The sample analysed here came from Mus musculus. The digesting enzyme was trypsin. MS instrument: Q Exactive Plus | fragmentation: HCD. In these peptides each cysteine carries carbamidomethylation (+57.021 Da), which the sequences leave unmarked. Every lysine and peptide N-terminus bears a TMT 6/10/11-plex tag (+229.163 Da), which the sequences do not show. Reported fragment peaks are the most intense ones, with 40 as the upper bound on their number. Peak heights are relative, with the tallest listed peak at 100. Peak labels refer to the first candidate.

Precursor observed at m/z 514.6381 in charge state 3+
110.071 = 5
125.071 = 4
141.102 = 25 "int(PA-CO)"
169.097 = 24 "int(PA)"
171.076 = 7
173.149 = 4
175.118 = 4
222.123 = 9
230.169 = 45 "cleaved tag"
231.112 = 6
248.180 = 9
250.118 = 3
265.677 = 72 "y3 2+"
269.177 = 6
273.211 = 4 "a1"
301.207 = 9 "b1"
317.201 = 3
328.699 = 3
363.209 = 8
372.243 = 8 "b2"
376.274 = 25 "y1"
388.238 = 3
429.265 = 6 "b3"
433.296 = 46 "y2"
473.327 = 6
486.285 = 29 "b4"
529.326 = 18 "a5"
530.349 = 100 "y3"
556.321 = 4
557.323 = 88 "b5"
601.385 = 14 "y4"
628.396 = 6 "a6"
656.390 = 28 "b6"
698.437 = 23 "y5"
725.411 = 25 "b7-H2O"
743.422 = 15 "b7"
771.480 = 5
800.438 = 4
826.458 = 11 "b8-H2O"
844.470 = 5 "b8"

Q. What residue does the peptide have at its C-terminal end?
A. The residue is lysine (K).

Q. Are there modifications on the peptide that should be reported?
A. None to report.

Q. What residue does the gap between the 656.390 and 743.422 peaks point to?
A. Spacing 87.032 -> serine (S), residue mass 87.032.

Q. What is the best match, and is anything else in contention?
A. AAGGAVSTPAPGK
How sure: 99%